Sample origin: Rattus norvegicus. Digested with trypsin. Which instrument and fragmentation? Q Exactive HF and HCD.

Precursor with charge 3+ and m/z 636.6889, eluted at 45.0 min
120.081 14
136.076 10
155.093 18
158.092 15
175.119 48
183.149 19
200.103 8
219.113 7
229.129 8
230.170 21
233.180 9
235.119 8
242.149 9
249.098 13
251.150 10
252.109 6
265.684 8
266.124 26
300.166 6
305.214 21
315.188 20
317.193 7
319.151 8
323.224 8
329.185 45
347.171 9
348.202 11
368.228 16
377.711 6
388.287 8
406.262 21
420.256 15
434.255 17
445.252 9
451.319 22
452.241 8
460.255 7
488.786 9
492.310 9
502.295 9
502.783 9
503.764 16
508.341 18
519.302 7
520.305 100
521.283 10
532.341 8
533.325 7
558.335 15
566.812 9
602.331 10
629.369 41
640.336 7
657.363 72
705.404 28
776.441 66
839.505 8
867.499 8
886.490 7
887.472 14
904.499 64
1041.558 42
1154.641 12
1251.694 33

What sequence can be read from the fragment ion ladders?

A precursor at m/z 636.6889 with charge 3+ means a neutral mass of 1907.045 Da.

y-ion series, C-terminus onward, starting at 19.018 (water plus a proton):
y1 175.119: +156.101 = R
y3 317.193: +142.074 = a gap consistent with A + A
y4 445.252: +128.059 = Q
y5 558.335: +113.083 = L/I
y6 705.404: +147.069 = F
y7 776.441: +71.037 = A
y8 904.499: +128.058 = Q
y9 1041.558: +137.059 = H
y10 1154.641: +113.083 = L/I
y11 1251.694: +97.053 = P
End of the y ladder to MH+: 656.36 = unidentified residues

Stepping through the b ions from the N-terminus, beginning from a proton (1.007):
b1 406.262: +405.255 = T with the terminal +304.21
b2 520.305: +114.043 = N
b3 657.363: +137.058 = H
b5 867.499: +210.136 = maybe L/I + P; order not shown

Reading, N- to C-terminus: [+304.2071]-TNHPLHQAFLQ(142.074 Da)R (unresolved stretches are given as masses). I and L are not distinguished.

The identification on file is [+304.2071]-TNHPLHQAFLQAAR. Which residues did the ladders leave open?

AA accounts for the 142.074 gap (calc. 142.074).
Its calculated mass is 1907.045 Da, and the precursor gives 1907.045.

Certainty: confident
Fragment ions:
* 175.12 = y(1)+ +R
* 317.19 = y(3)+ +AA
* 445.25 = y(4)+ +Q
* 558.34 = y(5)+ +L
* 705.40 = y(6)+ +F
* 776.44 = y(7)+ +A
* 904.50 = y(8)+ +Q
* 1041.56 = y(9)+ +H
* 521.28 = y(9)++
* 1154.64 = y(10)+ +L
* 1251.69 = y(11)+ +P
* 406.26 = b(1)+ +[+304.2071]-T
* 520.31 = b(2)+ +N
* 657.36 = b(3)+ +H
* 329.19 = b(3)++
* 377.71 = b(4)++ +P
* 867.50 = b(5)+ +L
* 434.26 = b(5)++
* 502.78 = b(6)++ +H
* 566.81 = b(7)++ +Q
* 602.33 = b(8)++ +A
* 158.09 = y(1)-NH3+
* 229.13 = y(2)-NH3+
* 300.17 = y(3)-NH3+
* 887.47 = y(8)-NH3+
* 502.30 = b(2)-H2O+
* 640.34 = b(3)-NH3+
* 492.31 = a(2)+
* 629.37 = a(3)+
* 839.51 = a(5)+
* 200.10 = internal QA
* 219.11 = internal AF
* 235.12 = internal HP
* 242.15 = internal LQ
* 251.15 = internal LH
* 252.11 = internal NH
* 266.12 = internal HQ
* 347.17 = internal QAF
* 348.20 = internal HPL
* 460.26 = internal QAFL
* 120.08 = Imm-F
* 305.21 = cleaved tag